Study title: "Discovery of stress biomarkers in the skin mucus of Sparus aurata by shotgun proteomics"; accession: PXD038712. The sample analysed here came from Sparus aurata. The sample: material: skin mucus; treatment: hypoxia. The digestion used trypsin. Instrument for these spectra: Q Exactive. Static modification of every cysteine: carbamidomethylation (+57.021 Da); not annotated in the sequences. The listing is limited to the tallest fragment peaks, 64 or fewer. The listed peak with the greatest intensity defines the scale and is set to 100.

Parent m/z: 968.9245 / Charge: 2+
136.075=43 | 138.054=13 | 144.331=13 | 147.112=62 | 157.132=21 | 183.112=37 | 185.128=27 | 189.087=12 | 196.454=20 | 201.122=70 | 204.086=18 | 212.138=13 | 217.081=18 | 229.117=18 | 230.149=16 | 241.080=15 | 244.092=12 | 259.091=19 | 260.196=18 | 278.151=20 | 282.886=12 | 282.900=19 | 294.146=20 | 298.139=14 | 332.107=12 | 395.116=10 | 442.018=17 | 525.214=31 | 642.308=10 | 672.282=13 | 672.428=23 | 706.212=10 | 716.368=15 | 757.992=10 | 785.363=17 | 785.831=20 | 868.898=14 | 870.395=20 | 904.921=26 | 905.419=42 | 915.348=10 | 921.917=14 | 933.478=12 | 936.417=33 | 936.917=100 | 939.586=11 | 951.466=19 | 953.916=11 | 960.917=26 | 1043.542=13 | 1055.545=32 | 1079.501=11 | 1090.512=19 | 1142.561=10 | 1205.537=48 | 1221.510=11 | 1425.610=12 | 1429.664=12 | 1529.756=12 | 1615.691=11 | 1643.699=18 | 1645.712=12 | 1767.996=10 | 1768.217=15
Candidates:
  LAEQAERYEDM(+15.99)AGYM(+15.99)K (high)
Mods: oxidation on M11 and oxidation on M15
Theoretical neutral mass: 1935.8343 Da
Error: +0.1 ppm
Share of listed intensity explained: 30%
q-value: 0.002
Annotation:
136.075=43 (imm(Y)) | 138.054=13 (unknown) | 144.331=13 (unknown) | 147.112=62 (y1) | 157.132=21 (a2) | 183.112=37 (unknown) | 185.128=27 (b2) | 189.087=12 (unknown) | 196.454=20 (unknown) | 201.122=70 (unknown) | 204.086=18 (unknown) | 212.138=13 (unknown) | 217.081=18 (unknown) | 229.117=18 (unknown) | 230.149=16 (y2-CH4SO) | 241.080=15 (unknown) | 244.092=12 (unknown) | 259.091=19 (unknown) | 260.196=18 (unknown) | 278.151=20 (unknown) | 282.886=12 (unknown) | 282.900=19 (unknown) | 294.146=20 (y2) | 298.139=14 (unknown) | 332.107=12 (unknown) | 395.116=10 (unknown) | 442.018=17 (unknown) | 525.214=31 (unknown) | 642.308=10 (b6) | 672.282=13 (unknown) | 672.428=23 (unknown) | 706.212=10 (unknown) | 716.368=15 (unknown) | 757.992=10 (unknown) | 785.363=17 (unknown) | 785.831=20 (unknown) | 868.898=14 (unknown) | 870.395=20 (unknown) | 904.921=26 (unknown) | 905.419=42 (unknown) | 915.348=10 (unknown) | 921.917=14 (unknown) | 933.478=12 (unknown) | 936.417=33 (unknown) | 936.917=100 (precursor-CH4SO²⁺) | 939.586=11 (unknown) | 951.466=19 (unknown) | 953.916=11 (unknown) | 960.917=26 (unknown) | 1043.542=13 (unknown) | 1055.545=32 (unknown) | 1079.501=11 (unknown) | 1090.512=19 (b9) | 1142.561=10 (unknown) | 1205.537=48 (b10) | 1221.510=11 (unknown) | 1425.610=12 (unknown) | 1429.664=12 (unknown) | 1529.756=12 (unknown) | 1615.691=11 (a14) | 1643.699=18 (b14) | 1645.712=12 (unknown) | 1767.996=10 (unknown) | 1768.217=15 (unknown)